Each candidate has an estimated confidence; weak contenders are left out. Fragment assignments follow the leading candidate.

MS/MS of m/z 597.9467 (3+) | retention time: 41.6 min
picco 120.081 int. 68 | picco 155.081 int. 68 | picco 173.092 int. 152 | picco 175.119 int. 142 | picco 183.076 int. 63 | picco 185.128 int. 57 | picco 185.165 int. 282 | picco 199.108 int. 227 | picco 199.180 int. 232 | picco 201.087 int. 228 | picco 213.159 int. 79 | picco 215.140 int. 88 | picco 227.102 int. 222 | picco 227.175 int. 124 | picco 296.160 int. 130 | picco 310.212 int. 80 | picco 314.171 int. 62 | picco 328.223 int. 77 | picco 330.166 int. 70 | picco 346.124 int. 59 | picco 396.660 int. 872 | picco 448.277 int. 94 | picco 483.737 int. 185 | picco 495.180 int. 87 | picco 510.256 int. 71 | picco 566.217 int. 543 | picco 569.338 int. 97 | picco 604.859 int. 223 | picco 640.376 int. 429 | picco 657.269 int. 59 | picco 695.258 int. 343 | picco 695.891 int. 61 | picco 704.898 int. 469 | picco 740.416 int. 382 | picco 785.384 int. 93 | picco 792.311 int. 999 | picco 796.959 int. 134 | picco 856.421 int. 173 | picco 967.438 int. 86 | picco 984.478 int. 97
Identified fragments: 175.119 -> y1+ +R, 495.180 -> y3+ +C[Carbamidomethyl]C[Carbamidomethyl], 566.217 -> y4+ +A, 695.258 -> y5+ +E, 792.311 -> y6+ +P, 396.660 -> y6++, 227.175 -> b2+ +LL, 328.223 -> b3+ +T, 310.212 -> b3-H2O+, 199.180 -> a2+, 173.092 -> internal EA-CO, 183.076 -> internal EA-H2O, 199.108 -> internal PE-CO, 201.087 -> internal EA, 215.140 -> internal LT, 227.102 -> internal PE, 330.166 -> internal TLD, 346.124 -> internal SEE
ID: LLTLDSEEVPEAC[Carbamidomethyl]C[Carbamidomethyl]R [confident]
Formula: C73H122N20O28S2
Monoisotopic mass: 1790.8179 Da
Matched intensity: 58%
Backbone bonds with an ion: 7 of 14
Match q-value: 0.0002
Source protein: Tetraspanin-18 (TSPAN18, Q96SJ8)
Further peaks fit a co-eluting peptide: LVQAFQFTDK (2+, m/z 598.82): 213.159 -> b2+, 510.256 -> y4+, 785.384 -> y6+, 856.421 -> y7+, 984.478 -> y8+

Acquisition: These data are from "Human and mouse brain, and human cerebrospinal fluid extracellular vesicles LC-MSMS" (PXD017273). The study's record names Homo sapiens and Mus musculus. Experimental condition: material: cerebrospinal fluid extracellular vesicles; extract: phosphatidylserine affinity capture (MagCapture), in-gel digestion. Digestion: trypsin. Instrument and fragmentation method: Q Exactive HF, HCD.